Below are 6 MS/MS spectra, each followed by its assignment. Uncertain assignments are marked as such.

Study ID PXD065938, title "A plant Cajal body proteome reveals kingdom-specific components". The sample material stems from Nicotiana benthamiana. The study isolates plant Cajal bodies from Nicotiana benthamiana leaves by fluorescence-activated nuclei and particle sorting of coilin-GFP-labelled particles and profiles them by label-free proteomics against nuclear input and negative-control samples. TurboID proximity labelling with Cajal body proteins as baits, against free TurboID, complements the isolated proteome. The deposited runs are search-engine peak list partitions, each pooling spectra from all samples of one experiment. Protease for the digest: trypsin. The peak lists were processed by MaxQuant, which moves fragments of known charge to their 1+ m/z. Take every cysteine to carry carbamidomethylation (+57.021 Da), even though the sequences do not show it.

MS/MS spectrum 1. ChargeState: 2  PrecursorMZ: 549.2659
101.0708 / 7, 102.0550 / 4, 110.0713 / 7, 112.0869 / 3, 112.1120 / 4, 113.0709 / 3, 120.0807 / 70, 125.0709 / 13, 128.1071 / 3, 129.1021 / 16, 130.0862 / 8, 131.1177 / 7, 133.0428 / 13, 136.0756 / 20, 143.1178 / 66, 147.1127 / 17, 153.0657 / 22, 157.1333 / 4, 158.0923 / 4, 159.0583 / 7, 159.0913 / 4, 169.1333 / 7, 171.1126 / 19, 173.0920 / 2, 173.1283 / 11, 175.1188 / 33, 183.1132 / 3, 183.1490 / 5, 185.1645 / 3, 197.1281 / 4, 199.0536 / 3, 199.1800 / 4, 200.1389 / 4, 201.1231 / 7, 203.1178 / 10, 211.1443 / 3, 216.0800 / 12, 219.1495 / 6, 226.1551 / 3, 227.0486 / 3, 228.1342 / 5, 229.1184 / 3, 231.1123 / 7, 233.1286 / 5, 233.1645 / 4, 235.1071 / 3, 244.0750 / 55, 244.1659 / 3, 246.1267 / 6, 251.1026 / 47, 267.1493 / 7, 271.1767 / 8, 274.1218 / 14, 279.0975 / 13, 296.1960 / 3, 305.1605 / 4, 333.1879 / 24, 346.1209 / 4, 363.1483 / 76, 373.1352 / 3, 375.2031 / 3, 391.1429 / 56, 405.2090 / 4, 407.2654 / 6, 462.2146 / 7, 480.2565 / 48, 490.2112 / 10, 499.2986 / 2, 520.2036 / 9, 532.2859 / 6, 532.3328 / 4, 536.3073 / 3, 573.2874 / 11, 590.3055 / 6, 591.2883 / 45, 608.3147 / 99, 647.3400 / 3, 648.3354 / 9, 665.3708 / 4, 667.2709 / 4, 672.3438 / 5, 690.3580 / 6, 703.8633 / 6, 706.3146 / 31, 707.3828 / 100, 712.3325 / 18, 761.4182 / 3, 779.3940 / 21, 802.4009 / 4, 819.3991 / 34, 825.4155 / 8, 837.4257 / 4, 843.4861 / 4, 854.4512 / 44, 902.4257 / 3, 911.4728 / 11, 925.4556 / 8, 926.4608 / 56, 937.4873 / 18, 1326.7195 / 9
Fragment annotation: y1 +R 175.1188, y3 +GT 333.1879, y4 +F 480.2565, y5 +Q 608.3147, y6 +V 707.3828, y7 +F 854.4512, y8 +G 911.4728, b2 +(+26.02)-CG 244.0750, b3 +F 391.1429, b4 +V 490.2112, y1-NH3 158.0923, y5-H2O 590.3055, y5-NH3 591.2883, y6-NH3 690.3580, y7-NH3 837.4257, b3-H2O 373.1352, a1 159.0583, a2 216.0800, a3 363.1483, a4 462.2146, int. VQ-CO 200.1389, int. VQ 228.1342, int. FVQ 375.2031, imm Q 101.0708, imm R-NH3 112.0869, imm F 120.0807, imm C(cam) 133.0428
Peptide: (+26.02)-CGFVQFGTR - medium
Neutral mass: 1096.517 Da

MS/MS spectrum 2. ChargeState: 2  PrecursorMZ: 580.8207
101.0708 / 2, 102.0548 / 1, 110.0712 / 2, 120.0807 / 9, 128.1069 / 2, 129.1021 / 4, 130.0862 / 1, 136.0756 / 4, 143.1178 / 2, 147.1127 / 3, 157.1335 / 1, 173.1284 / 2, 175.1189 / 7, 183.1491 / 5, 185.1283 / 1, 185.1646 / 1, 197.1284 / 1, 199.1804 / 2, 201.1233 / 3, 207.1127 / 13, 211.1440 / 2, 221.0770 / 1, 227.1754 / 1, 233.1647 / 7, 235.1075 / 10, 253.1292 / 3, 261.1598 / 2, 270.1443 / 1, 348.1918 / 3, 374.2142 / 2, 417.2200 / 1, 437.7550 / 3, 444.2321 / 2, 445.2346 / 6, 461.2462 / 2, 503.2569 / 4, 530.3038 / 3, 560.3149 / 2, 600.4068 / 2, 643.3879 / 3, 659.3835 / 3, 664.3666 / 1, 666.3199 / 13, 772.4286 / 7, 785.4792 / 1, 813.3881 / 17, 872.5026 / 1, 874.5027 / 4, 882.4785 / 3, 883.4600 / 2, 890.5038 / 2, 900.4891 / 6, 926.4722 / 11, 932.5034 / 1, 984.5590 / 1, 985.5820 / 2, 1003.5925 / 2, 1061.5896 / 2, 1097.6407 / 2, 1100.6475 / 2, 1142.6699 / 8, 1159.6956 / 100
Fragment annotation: y1 +R 175.1189, y3 +QN 417.2200, y4 +L 530.3038, y5 +I 643.3879, y6 +E 772.4286, y7 +Q 900.4891, b2 +FL 261.1598, y7-H2O 882.4785, y7-NH3 883.4600, a2 233.1647, imm Q 101.0708, imm E 102.0548, imm F 120.0807
Peptide: FLQEILQNR - fairly high
Calculated monoisotopic mass: 1159.6350 Da; Precursor error: -7.0 ppm; Cleavages seen: 6 of 8; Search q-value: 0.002; Neutral mass: 1159.627 Da

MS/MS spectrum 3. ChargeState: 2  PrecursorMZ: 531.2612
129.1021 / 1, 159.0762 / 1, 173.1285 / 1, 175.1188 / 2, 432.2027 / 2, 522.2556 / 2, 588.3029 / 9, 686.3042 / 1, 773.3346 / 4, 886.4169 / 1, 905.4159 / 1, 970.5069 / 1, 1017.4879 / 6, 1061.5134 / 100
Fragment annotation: y1 +R 175.1188, y3 +PC 432.2027, y4 +R 588.3029, b2 +TG 159.0762, y5-NH3 686.3042, y6-NH3 773.3346, y7-NH3 886.4169, precursor-H2O^2 522.2556, precursor 1061.5134
Peptide: TGLSDRPCR - high
Calculated monoisotopic mass: 1060.5084 Da; Precursor error: -0.5 ppm; Cleavages seen: 4 of 8; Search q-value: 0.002; Neutral mass: 1060.508 Da; Cleavage: one end was not made by the enzyme

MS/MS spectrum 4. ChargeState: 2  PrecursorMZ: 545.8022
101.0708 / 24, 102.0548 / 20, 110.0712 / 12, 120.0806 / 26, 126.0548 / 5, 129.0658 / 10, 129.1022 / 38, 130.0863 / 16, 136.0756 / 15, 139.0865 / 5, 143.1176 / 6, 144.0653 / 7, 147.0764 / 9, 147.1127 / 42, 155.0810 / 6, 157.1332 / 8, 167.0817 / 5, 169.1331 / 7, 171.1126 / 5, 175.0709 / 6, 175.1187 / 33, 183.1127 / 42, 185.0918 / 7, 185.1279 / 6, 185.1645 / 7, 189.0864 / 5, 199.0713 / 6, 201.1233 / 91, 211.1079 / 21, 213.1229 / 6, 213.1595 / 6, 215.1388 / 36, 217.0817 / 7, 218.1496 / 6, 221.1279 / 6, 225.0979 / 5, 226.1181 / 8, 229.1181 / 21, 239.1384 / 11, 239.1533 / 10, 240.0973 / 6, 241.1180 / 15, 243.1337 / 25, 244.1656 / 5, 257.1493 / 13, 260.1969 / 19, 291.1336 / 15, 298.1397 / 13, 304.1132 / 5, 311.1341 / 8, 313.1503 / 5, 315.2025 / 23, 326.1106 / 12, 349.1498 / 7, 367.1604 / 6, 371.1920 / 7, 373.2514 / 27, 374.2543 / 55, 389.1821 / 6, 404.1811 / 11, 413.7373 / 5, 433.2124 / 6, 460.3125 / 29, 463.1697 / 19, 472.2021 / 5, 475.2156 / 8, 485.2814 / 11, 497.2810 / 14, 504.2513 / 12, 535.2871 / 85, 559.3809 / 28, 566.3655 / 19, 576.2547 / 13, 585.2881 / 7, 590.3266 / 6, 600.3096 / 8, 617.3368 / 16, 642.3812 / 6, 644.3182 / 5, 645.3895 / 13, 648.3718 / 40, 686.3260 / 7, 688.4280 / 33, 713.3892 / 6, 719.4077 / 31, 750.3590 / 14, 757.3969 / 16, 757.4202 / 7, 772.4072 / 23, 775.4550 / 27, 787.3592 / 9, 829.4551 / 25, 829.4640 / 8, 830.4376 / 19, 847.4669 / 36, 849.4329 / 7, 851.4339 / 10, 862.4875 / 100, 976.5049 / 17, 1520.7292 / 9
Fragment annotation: y1 +K 147.1127, y5 535.2871, y6 +L 648.3718, y7 +A 719.4077, y8 +Q 847.4669, y9 +E 976.5049, b2 +IE 243.1337, b3 +Q 371.1920, y1-H2O 129.1022, y1-NH3 130.0863, y8-H2O 829.4551, y8-NH3 830.4376, a2 215.1388, int. PSGF 389.1821, imm Q 101.0708, imm E 102.0548, imm F 120.0806
Peptide: IEQALPSGFK picked at isotope +1 - high
Calculated monoisotopic mass: 1088.5866 Da; Cleavages seen: 6 of 9; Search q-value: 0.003; Neutral mass: 1089.590 Da (M+1 peak)

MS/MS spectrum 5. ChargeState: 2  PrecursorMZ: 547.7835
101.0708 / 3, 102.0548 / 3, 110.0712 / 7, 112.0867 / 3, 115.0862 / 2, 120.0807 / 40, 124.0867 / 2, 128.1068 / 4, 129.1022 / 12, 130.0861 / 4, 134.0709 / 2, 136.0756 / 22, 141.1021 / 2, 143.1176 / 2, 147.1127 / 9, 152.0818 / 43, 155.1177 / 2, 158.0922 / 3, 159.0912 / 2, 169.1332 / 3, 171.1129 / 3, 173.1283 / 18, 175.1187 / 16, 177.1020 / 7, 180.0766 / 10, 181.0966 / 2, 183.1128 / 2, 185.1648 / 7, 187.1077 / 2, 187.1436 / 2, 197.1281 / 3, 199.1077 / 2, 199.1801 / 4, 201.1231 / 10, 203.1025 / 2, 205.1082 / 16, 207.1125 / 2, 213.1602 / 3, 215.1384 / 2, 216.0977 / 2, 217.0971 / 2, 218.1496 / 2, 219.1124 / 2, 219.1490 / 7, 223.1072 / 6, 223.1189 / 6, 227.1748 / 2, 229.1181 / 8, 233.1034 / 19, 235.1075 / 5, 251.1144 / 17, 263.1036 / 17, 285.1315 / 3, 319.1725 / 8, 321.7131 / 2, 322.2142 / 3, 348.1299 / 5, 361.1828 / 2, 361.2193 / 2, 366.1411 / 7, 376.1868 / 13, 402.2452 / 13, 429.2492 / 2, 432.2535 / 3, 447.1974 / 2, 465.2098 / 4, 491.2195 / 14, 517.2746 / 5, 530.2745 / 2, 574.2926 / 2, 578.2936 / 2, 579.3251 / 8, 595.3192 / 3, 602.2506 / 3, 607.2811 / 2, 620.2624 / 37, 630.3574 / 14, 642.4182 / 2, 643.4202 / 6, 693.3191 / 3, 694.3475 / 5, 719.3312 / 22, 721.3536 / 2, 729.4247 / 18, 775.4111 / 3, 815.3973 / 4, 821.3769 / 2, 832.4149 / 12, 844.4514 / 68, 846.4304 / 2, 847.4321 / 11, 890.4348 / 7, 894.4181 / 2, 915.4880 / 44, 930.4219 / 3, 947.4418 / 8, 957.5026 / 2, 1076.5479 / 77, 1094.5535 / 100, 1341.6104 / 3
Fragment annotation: y1 +R 175.1187, y3 +QV 402.2452, y4 +D 517.2746, y5 +L 630.3574, y6 +V 729.4247, y7 +D 844.4514, y8 +A 915.4880, b1 +(+42.01)-H 180.0766, b2 +A 251.1144, b3 +D 366.1411, b4 +V 465.2098, b5 +L 578.2936, b6 +D 693.3191, b7 +Q 821.3769, y1-NH3 158.0922, b2-H2O 233.1034, b3-H2O 348.1299, b4-H2O 447.1974, a1 152.0818, a2 223.1189, precursor 1094.5535, imm Q 101.0708, imm H 110.0712, imm R-NH3 112.0867
Peptide: (+42.01)-HADVLDQVR - medium
Neutral mass: 1093.552 Da

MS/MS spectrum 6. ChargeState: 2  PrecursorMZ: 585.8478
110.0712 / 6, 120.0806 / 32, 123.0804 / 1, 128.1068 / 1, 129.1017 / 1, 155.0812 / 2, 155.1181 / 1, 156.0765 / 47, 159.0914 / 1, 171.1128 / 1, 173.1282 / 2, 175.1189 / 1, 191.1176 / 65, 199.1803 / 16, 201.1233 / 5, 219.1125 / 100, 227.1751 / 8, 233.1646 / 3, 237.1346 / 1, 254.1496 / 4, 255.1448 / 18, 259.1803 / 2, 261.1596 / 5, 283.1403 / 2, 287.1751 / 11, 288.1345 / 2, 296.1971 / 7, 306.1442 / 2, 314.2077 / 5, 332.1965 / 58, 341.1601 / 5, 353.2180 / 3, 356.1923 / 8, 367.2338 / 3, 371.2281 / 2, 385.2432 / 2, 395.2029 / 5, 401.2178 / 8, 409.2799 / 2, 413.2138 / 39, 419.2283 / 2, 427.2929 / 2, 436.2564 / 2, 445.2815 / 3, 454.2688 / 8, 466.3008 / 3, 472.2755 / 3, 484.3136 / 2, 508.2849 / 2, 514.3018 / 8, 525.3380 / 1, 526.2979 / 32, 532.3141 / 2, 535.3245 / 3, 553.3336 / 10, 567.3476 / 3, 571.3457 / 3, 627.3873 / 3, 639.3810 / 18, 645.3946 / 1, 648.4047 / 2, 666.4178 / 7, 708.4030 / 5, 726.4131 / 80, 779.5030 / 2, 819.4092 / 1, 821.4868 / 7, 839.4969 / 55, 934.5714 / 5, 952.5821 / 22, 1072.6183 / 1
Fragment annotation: nothing assigned
Peptide: no peptide assigned
Neutral mass: 1169.681 Da